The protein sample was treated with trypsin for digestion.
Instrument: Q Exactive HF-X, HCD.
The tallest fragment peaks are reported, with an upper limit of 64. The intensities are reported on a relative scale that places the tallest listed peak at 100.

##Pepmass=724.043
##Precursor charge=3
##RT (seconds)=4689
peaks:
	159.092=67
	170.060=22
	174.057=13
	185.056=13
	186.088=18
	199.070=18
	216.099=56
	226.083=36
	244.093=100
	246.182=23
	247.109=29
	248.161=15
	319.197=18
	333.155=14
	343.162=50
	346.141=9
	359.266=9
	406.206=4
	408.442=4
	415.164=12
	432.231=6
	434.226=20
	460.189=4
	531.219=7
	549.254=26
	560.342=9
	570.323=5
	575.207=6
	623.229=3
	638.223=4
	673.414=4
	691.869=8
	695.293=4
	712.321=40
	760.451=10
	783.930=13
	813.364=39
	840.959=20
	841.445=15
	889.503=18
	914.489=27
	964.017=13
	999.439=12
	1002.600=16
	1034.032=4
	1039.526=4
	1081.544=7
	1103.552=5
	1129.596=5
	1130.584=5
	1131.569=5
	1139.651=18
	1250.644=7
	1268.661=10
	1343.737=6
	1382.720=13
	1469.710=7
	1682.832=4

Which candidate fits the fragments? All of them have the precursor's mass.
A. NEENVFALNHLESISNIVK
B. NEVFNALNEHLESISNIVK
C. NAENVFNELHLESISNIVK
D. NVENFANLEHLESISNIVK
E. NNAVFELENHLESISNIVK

Choice B (NEVFNALNEHLESISNIVK).

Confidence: 0.99
Matched peaks:
* 186.088 = NA internal
* 216.099 = a(2)
* 226.083 = b(2)-H2O
* 244.093 = b(2)
* 246.182 = y(2)
* 333.155 = FNA internal
* 343.162 = b(3)
* 359.266 = y(3)
* 560.342 = y(5)
* 570.323 = y(10)²⁺
* 673.414 = y(6)
* 691.869 = y(12)²⁺
* 760.451 = y(7)
* 783.930 = y(14)²⁺
* 840.959 = y(15)²⁺
* 889.503 = y(8)
* 914.489 = y(16)²⁺
* 964.017 = y(17)²⁺
* 1002.600 = y(9)
* 1139.651 = y(10)
* 1268.661 = y(11)
* 1382.720 = y(12)